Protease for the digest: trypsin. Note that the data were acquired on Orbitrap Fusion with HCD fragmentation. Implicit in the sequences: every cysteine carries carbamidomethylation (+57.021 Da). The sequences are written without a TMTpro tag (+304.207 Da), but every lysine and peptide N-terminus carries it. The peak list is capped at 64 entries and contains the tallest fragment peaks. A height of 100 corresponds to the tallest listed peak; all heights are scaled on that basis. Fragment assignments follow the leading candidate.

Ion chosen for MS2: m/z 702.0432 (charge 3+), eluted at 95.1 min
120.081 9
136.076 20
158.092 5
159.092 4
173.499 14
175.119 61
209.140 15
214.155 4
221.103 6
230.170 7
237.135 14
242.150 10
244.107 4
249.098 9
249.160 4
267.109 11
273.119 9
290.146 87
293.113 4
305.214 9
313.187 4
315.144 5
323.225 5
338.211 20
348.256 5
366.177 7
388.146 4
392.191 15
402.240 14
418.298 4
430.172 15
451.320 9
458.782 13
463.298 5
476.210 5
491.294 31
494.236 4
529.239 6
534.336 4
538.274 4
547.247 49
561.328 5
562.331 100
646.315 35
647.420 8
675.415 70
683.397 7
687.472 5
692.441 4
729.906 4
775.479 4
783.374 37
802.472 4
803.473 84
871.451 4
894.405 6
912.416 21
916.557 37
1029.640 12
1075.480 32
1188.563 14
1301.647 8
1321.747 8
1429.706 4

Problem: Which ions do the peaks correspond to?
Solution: [(175.119, "y1 +R"), (290.146, "y2 +D"), (476.210, "y4 +AD"), (547.247, "y5 +A"), (646.315, "y6 +V"), (783.374, "y7 +H"), (392.191, "y7++"), (912.416, "y8 +E"), (1075.480, "y9 +Y"), (1188.563, "y10 +L"), (1301.647, "y11 +L"), (1429.706, "y12 +Q"), (491.294, "b1 +W"), (562.331, "b2 +A"), (675.415, "b3 +I"), (803.473, "b4 +Q"), (916.557, "b5 +L"), (1029.640, "b6 +L"), (1321.747, "b8 +YE"), (729.906, "b9++ +H"), (158.092, "y1-NH3"), (273.119, "y2-NH3"), (388.146, "y3-NH3"), (529.239, "y5-H2O"), (315.144, "y6-NH3++"), (894.405, "y8-H2O"), (463.298, "a1"), (534.336, "a2"), (647.420, "a3"), (775.479, "a4"), (209.140, "internal HV-CO"), (214.155, "internal IQ-CO"), (237.135, "internal HV"), (242.150, "internal IQ"), (249.098, "internal EH-H2O"), (267.109, "internal EH"), (293.113, "internal YE"), (313.187, "internal AIQ"), (366.177, "internal EHV"), (430.172, "internal YEH"), (136.076, "imm. Y"), (159.092, "imm. W"), (305.214, "cleaved tag")]

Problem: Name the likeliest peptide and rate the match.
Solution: WAIQLLYEHVAADDR
Assignment confidence: 99%